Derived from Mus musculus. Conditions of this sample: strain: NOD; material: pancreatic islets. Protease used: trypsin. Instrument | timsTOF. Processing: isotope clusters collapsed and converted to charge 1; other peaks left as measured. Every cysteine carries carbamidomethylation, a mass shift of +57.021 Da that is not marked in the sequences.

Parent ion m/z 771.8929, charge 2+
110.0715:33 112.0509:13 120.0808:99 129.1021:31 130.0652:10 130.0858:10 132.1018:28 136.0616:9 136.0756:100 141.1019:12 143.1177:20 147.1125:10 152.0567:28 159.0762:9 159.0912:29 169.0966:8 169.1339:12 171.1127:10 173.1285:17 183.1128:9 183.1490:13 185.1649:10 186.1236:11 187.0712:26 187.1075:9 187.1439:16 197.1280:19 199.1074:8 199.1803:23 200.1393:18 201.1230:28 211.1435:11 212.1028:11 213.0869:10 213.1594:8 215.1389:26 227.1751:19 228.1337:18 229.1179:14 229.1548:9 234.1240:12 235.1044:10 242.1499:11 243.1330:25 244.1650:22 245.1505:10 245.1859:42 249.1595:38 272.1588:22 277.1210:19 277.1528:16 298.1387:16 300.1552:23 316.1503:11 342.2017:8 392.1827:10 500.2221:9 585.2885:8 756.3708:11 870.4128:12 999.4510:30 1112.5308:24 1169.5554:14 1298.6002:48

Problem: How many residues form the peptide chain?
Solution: Its length is 13 residues.

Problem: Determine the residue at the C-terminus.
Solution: The residue is leucine or isoleucine (L/I).

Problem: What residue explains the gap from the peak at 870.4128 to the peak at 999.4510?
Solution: Gap of 129.0382 observed, consistent with residue mass 129.0426 for glutamate (E).

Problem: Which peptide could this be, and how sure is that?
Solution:
- LYDLNHNEIGELI | 0.99

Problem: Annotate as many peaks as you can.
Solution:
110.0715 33 immonium H
112.0509 13 none
120.0808 99 none
129.1021 31 none
130.0652 10 none
130.0858 10 none
132.1018 28 y1
136.0616 9 none
136.0756 100 immonium Y
141.1019 12 none
143.1177 20 none
147.1125 10 none
152.0567 28 none
159.0762 9 none
159.0912 29 none
169.0966 8 none
169.1339 12 none
171.1127 10 none
173.1285 17 none
183.1128 9 none
183.1490 13 none
185.1649 10 none
186.1236 11 none
187.0712 26 none
187.1075 9 none
187.1439 16 none
197.1280 19 none
199.1074 8 none
199.1803 23 none
200.1393 18 none
201.1230 28 none
211.1435 11 none
212.1028 11 none
213.0869 10 none
213.1594 8 none
215.1389 26 none
227.1751 19 y2-H2O
228.1337 18 none
229.1179 14 none
229.1548 9 none
234.1240 12 none
235.1044 10 none
242.1499 11 none
243.1330 25 none
244.1650 22 none
245.1505 10 none
245.1859 42 y2
249.1595 38 a2
272.1588 22 none
277.1210 19 none
277.1528 16 b2
298.1387 16 none
300.1552 23 internal-EIG
316.1503 11 none
342.2017 8 none
392.1827 10 b3
500.2221 9 b8²⁺
585.2885 8 b10²⁺
756.3708 11 b6
870.4128 12 b7
999.4510 30 b8
1112.5308 24 b9
1169.5554 14 b10
1298.6002 48 b11